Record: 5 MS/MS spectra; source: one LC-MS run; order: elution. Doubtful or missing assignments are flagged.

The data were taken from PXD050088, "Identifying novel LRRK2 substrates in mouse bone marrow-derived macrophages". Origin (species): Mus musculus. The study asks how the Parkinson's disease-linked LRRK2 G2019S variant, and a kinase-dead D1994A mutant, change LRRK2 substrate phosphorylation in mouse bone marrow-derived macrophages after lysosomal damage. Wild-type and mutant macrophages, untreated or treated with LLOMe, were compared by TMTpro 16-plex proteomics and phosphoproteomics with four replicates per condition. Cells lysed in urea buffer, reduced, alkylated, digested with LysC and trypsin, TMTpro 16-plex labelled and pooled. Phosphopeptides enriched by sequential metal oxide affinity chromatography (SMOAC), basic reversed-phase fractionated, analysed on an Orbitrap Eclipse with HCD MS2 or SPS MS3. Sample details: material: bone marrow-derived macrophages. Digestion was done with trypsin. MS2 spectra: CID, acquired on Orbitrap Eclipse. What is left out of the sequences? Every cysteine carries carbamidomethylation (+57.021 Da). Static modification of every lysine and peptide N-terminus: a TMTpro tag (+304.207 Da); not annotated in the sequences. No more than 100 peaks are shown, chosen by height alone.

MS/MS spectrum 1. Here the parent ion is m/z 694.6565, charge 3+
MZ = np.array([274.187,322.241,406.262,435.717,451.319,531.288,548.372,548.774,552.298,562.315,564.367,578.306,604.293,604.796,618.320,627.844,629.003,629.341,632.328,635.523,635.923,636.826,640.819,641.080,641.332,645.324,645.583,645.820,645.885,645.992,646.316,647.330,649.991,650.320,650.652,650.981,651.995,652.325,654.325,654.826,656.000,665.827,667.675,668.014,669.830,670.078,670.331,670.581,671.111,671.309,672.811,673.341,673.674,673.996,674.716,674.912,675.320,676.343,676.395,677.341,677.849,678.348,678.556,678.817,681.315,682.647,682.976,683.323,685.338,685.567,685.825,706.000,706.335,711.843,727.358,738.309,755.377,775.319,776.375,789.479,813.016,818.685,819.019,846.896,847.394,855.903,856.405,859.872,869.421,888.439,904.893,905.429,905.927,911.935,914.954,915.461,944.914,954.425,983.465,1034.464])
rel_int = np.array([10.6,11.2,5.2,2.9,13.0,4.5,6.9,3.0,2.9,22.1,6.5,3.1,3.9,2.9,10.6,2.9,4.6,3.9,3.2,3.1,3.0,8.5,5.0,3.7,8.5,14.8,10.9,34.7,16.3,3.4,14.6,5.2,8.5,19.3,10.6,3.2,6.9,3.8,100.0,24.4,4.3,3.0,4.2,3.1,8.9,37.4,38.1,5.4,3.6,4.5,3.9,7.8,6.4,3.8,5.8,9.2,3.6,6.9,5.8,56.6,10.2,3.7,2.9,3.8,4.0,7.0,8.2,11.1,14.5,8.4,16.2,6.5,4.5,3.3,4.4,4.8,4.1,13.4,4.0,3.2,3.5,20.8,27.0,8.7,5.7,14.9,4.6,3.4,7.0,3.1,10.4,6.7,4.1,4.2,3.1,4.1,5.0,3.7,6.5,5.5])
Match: TSS[Phospho]DPNLNNHSQEVR
Confidence: 0.65
Lower-ranked matches: TS[Phospho]SDPNLNNHSQEVR, 0.30
The doubt is over which residue is modified.
What each peak is (first sequence): y2 (274.187), b1 (406.262), y4 (531.288), y9^2+ (548.774), b3-98 (562.315), y5 (618.320), y11-18^2+ (645.324), y11^2+ (654.325), y11^2+ isotope (654.826), b4-98 (677.341), b4-98 isotope (678.348), y12^2+ (711.843), b11-98^2+ (727.358), y6 (755.377), b4 (775.319), b13-98^2+ (855.903), b13-98^2+ isotope (856.405), y7 (869.421), b6-98 (888.439), b13^2+ (904.893), b14-98^2+ (905.429), b14-98^2+ isotope (905.927), b14^2+ (954.425), y8 (983.465)

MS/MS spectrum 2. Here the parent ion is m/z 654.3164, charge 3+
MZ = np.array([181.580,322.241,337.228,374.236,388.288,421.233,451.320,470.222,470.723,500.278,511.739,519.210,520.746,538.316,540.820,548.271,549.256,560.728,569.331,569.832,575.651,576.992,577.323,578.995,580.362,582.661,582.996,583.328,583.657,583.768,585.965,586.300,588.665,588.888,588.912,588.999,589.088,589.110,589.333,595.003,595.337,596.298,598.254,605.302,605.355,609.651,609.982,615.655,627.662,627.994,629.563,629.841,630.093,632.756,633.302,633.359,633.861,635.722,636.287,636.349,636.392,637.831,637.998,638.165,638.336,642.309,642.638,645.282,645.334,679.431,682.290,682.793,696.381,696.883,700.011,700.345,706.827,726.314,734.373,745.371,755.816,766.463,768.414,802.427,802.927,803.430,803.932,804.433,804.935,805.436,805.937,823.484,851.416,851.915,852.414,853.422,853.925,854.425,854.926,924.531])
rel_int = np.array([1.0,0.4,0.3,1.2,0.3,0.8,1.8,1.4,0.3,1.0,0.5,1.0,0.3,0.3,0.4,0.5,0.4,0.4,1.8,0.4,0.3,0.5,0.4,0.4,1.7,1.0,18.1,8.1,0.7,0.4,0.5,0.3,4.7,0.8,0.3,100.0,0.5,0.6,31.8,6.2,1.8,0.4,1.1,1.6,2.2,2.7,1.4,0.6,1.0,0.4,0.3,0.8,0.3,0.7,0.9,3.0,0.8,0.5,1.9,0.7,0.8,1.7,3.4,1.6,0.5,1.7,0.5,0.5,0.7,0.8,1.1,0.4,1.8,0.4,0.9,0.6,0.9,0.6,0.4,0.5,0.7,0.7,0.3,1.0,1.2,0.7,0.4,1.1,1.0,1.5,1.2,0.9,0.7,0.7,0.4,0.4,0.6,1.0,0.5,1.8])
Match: S[Phospho]GS[Phospho]QGRTGSVEK
Confidence: 0.90
Mods: phosphorylation on S1 and phosphorylation on S3
Formula: C62[13C]14H133N19[15N]4O32P2
Calculated mass: 1959.9313 Da
Order not fixed by the main ion series: G2-S3
What each peak is: y1 (451.320), b6-98^2+ (470.222), b6-98^2+ isotope (470.723), b6^2+ (519.210), b7-98^2+ (520.746), y7^2+ (540.820), b8-98^2+ (549.256), b7-18^2+ (560.728), y8^2+ (569.331), y8^2+ isotope (569.832), y2 (580.362), b9-18^2+ (632.756), y9^2+ (633.359), y9^2+ isotope (633.861), b10-98^2+ (642.309), y3 (679.431), b10-18^2+ (682.290), b10-18^2+ isotope (682.793), y11-98^2+ (696.381), y11-98^2+ isotope (696.883), b11-98^2+ (706.827), b4-98 (726.314), y11^2+ (745.371), b11^2+ (755.816), y4 (766.463), y5 (823.484), y6 (924.531)

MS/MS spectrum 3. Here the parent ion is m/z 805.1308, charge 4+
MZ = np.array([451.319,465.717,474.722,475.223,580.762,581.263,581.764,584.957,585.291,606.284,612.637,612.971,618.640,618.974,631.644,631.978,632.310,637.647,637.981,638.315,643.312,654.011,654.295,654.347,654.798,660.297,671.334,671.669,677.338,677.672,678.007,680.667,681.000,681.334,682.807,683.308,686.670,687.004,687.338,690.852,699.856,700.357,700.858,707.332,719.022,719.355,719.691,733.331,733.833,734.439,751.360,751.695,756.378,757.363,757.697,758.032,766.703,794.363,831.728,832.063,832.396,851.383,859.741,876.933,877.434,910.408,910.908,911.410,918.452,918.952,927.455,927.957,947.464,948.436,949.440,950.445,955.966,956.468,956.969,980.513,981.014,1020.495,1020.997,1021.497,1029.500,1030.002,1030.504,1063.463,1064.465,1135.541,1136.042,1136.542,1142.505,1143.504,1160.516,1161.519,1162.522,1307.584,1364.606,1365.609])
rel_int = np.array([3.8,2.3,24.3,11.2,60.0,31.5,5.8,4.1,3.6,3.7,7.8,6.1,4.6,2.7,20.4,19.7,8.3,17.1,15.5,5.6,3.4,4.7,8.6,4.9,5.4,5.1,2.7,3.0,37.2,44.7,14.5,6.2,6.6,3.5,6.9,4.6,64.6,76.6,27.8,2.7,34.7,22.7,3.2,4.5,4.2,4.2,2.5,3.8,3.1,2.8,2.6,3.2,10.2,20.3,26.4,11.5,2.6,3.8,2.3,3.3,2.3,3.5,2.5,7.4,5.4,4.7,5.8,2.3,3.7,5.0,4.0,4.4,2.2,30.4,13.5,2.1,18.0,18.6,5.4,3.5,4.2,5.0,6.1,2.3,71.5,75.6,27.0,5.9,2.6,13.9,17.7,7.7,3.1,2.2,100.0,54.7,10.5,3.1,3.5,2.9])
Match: REDS[Phospho]RGSLIPEGATGFPDPGSTSENTR
Confidence: 0.65
Lower-ranked matches: REDSRGS[Phospho]LIPEGATGFPDPGSTSENTR, 0.35
The doubt is over which residue is modified.
What each peak is (first sequence): y9-18^2+ (465.717), y9^2+ (474.722), y9^2+ isotope (475.223), y11^2+ (580.762), y11^2+ isotope (581.263), y11^2+ 2nd isotope (581.764), b13^3+ (584.957), b13^3+ isotope (585.291), y5 (606.284), b14^3+ (618.640), b14^3+ isotope (618.974), b15^3+ (637.647), b15^3+ isotope (637.981), b15^3+ 2nd isotope (638.315), b8^2+ (643.312), y12^2+ (654.295), y12^2+ isotope (654.798), y13^2+ (682.807), y13^2+ isotope (683.308), b16^3+ (686.670), b16^3+ isotope (687.004), b16^3+ 2nd isotope (687.338), b9-18^2+ (690.852), b9^2+ (699.856), b9^2+ isotope (700.357), b9^2+ 2nd isotope (700.858), y6 (707.332), b17^3+ (719.022), b17^3+ isotope (719.355), b17^3+ 2nd isotope (719.691), y14^2+ (733.331), y14^2+ isotope (733.833), b18^3+ (757.363), b18^3+ isotope (757.697), b18^3+ 2nd isotope (758.032), y7 (794.363), y8 (851.383), b13^2+ (876.933), b13^2+ isotope (877.434), y18^2+ (910.408), y18^2+ isotope (910.908), y18^2+ 2nd isotope (911.410), b14-18^2+ (918.452), b14-18^2+ isotope (918.952), b14^2+ (927.455), b14^2+ isotope (927.957), y9 (948.436), y9 isotope (949.440), y9 2nd isotope (950.445), b15^2+ (955.966), b15^2+ isotope (956.468), b15^2+ 2nd isotope (956.969), b16-98^2+ (980.513), b16-98^2+ isotope (981.014), b16-18^2+ (1020.495), b16-18^2+ isotope (1020.997), b16-18^2+ 2nd isotope (1021.497), b16^2+ (1029.500), b16^2+ isotope (1030.002), b16^2+ 2nd isotope (1030.504), y10 (1063.463), y10 isotope (1064.465), b18^2+ (1135.541), b18^2+ isotope (1136.042), b18^2+ 2nd isotope (1136.542), y11-18 (1142.505), y11-18 isotope (1143.504), y11 (1160.516), y11 isotope (1161.519), y11 2nd isotope (1162.522), y12 (1307.584), y13 (1364.606), y13 isotope (1365.609)

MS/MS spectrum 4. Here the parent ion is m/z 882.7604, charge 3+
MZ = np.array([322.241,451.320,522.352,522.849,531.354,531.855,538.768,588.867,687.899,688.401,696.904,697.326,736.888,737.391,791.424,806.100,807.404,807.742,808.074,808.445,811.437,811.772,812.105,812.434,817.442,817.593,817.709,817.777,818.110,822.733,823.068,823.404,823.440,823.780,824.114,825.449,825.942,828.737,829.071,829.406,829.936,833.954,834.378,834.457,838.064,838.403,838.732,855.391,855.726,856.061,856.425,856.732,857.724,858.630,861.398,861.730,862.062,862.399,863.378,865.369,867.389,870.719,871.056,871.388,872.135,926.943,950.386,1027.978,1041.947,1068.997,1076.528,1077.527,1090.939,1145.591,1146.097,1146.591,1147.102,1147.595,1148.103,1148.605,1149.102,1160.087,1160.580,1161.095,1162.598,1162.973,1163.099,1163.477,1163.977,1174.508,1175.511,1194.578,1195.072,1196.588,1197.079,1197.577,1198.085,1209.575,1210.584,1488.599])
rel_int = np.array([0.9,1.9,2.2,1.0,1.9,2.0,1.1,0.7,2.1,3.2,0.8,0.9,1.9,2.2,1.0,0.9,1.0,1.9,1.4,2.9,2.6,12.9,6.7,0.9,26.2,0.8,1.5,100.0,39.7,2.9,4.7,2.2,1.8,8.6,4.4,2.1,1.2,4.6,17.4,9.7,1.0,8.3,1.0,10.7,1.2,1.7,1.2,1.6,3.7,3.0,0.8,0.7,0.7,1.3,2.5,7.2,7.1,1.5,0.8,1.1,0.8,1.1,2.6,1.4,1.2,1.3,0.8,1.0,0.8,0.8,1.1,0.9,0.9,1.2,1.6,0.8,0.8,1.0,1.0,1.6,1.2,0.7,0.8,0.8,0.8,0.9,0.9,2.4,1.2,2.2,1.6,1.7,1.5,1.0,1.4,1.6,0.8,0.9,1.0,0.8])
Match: SES[Phospho]ARGSDS[Phospho]EDEVLRLK
Confidence: 0.40
Lower-ranked matches: S[Phospho]ESARGSDS[Phospho]EDEVLRLK, 0.35; SESARGS[Phospho]DS[Phospho]EDEVLRLK, 0.15
The doubt is over which residue is modified.
What each peak is (first sequence): y1 (451.320), y6-18^2+ (522.352), y6-18^2+ isotope (522.849), y6^2+ (531.354), y6^2+ isotope (531.855), b8-98^2+ (538.768), y7^2+ (588.867), y9-98^2+ (687.899), y9-98^2+ isotope (688.401), y9^2+ (736.888), y9^2+ isotope (737.391), b5-98 (817.442), b15^2+ (1041.947), b8-98 (1076.528), b8-98 isotope (1077.527), b8 (1174.508), b8 isotope (1175.511)

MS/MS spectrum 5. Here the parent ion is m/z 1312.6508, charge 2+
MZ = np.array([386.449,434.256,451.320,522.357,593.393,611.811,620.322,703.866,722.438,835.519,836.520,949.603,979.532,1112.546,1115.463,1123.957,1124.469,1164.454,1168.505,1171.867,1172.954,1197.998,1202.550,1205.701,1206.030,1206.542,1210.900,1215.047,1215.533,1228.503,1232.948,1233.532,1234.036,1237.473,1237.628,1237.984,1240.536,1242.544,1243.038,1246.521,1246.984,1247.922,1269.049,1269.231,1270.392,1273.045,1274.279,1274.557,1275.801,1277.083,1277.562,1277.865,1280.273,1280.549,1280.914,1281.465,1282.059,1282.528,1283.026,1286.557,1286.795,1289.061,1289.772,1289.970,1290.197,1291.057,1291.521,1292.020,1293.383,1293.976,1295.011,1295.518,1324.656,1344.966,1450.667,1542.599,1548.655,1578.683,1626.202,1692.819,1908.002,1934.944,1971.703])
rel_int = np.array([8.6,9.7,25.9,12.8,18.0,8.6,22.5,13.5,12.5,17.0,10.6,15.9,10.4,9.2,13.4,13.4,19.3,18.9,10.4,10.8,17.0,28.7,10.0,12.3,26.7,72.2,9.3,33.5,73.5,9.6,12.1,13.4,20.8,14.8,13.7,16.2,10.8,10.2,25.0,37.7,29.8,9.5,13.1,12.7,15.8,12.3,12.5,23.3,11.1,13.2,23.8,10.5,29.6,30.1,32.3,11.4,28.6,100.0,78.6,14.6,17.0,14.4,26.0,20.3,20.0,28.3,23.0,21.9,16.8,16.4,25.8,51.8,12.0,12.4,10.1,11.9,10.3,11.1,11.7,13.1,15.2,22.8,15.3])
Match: EADES[Phospho]LNFEEQILEAAK
Confidence: 0.90
Mods: phosphorylation on S5
Formula: C99[13C]14H181N22[15N]4O42P
Calculated mass: 2623.2915 Da
Order not fixed by the main ion series: A2-D3, E4-E9, Q11-I12
What each peak is: b1 (434.256), y1 (451.320), y2 (522.357), y3 (593.393), b3 (620.322), y4 (722.438), y5 (835.519), y5 isotope (836.520), y8 (1205.701), b10-98 (1450.667), b10 (1548.655)